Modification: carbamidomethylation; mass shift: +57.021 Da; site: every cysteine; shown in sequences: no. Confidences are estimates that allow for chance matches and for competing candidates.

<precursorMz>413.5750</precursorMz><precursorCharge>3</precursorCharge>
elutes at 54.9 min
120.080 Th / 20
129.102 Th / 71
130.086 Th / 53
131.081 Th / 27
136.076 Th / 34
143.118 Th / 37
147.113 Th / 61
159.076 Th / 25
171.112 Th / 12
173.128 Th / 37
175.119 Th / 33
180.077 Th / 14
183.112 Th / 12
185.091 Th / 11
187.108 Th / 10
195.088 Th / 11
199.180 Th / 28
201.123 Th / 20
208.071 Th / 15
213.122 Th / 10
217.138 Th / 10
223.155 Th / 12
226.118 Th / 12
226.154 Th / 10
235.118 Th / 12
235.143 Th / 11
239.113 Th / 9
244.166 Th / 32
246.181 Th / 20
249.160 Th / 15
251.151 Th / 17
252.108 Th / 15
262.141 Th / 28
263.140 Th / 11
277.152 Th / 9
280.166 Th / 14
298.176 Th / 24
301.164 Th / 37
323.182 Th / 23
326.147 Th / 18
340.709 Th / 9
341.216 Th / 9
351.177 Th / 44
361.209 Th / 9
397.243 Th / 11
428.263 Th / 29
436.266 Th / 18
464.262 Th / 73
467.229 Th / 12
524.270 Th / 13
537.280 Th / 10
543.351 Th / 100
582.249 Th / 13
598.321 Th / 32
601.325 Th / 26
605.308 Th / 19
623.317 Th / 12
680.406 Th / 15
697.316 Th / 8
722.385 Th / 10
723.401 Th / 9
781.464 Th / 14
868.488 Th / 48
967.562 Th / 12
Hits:
1. LSAVSTHPSIVK: confident, 99%
Modifications: none
Explained intensity: 40%
Backbone bonds with an ion: 8 of 11
Taxon: Homo sapiens
Measured neutral mass: 1237.703 Da
Cleavage: one end was not made by the enzyme
Order not shown by the fragments: L1-S2, P8-I10
Explained peaks:
129.102 → y1-H2O
130.086 → y1-NH3
147.113 → y1
173.128 → a2
183.112 → b2-H2O
201.123 → b2
244.166 → a3
246.181 → y2
280.166 → internal PSI-H2O
298.176 → internal PSI
326.147 → internal STH
340.709 → y6^2
397.243 → internal PSIV
543.351 → y5
680.406 → y6
781.464 → y7
868.488 → y8
967.562 → y9

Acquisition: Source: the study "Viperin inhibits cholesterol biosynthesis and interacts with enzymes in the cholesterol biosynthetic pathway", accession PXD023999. This one is from Homo sapiens. Digest: trypsin. MS instrument: Orbitrap Fusion | fragmentation: HCD.